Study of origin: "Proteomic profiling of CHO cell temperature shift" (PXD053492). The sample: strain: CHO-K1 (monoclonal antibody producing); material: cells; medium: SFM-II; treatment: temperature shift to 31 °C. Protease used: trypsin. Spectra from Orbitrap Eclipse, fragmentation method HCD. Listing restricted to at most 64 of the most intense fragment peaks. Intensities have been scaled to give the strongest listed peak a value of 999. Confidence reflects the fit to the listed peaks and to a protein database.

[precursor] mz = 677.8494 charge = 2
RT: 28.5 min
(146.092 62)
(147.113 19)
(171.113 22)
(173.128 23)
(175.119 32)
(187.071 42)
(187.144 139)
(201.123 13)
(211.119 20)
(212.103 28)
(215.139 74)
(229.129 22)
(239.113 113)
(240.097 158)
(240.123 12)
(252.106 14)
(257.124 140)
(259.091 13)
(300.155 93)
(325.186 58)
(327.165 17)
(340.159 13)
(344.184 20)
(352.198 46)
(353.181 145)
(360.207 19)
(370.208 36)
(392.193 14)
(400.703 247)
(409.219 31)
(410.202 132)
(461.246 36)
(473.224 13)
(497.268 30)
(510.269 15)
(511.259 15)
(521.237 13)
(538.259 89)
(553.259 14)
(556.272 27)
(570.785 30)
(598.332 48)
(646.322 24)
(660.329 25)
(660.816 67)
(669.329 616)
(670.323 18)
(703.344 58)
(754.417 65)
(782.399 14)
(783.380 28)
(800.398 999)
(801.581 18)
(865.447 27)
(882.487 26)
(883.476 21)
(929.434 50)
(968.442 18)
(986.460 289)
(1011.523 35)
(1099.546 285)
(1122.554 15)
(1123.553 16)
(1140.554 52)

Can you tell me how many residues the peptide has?
It contains 12 residues.

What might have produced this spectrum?
TLEEQGVTHNVK [0.99]

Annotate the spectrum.
187.14  a2
215.14  b2
754.42  y7
1140.55  y10
598.33  y5
1011.52  y9
570.79  y10++
865.45  y8-NH3
882.49  y8
344.18  b3
147.11  y1
1123.55  y10-H2O M+1
1122.55  y10-H2O
473.22  b4

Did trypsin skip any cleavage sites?
No site was missed.

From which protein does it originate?
NEDD8 ultimate buster 1 (Nub1, A0A8C2MF37), residues 165 to 176; the same sequence is also encoded elsewhere (other genes: 1).

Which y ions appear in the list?
y1, y5, y7, y8, y9 and y10.